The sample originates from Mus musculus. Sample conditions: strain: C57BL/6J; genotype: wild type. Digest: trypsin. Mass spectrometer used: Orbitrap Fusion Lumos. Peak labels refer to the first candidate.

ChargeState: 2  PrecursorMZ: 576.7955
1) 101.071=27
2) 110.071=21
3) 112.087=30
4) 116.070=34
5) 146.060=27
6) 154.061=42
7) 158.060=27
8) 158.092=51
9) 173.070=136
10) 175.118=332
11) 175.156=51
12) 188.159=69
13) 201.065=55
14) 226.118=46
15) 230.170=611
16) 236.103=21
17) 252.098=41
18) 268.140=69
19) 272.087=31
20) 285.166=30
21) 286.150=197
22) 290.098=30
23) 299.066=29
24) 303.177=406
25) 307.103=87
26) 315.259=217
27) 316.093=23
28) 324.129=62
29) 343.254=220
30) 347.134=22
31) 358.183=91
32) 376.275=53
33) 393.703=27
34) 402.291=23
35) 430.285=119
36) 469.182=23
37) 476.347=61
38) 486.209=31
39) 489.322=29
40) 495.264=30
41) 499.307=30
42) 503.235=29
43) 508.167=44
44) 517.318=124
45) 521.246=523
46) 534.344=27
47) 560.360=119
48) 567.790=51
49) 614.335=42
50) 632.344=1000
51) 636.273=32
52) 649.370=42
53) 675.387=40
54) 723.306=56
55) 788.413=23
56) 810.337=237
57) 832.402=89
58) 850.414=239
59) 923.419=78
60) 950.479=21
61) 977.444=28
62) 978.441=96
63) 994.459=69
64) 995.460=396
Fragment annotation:
632.344 → b4+
230.170 → whole tag
521.246 → y3+
303.177 → y2+
175.118 → y1+
850.414 → b5+
810.337 → y6+
343.254 → b1+
315.259 → a1+
286.150 → y2-NH3+
517.318 → b3+
430.285 → b2+
832.402 → b5-H2O+
723.306 → y5+
567.790 → precursor-H2O++
158.092 → y1-NH3+
508.167 → int SSDW[Dioxidation]
614.335 → b4-H2O+
636.273 → y4+
272.087 → int SSD-H2O
112.087 → immonium R-NH3
290.098 → int SSD
499.307 → b3-H2O+
285.166 → y2-H2O+
489.322 → a3+
503.235 → y3-H2O+
101.071 → immonium Q
402.291 → a2+
347.134 → int W[Dioxidation]Q
Match: [TMT6plex]-ISSDW[Dioxidation]QR, 0.90
Elemental formula: C46[13C]4H78N13[15N]O17
Calculated monoisotopic mass: 1151.5774 Da
Error: -0.8 ppm
Backbone bonds with an ion: 6 of 6
Protein match: Leucine-rich PPR motif-containing protein, mitochondrial (Lrpprc, Q6PB66)
Position in protein: 966-972
Measured neutral mass: 1151.576 Da
Residues whose order the peaks leave open: none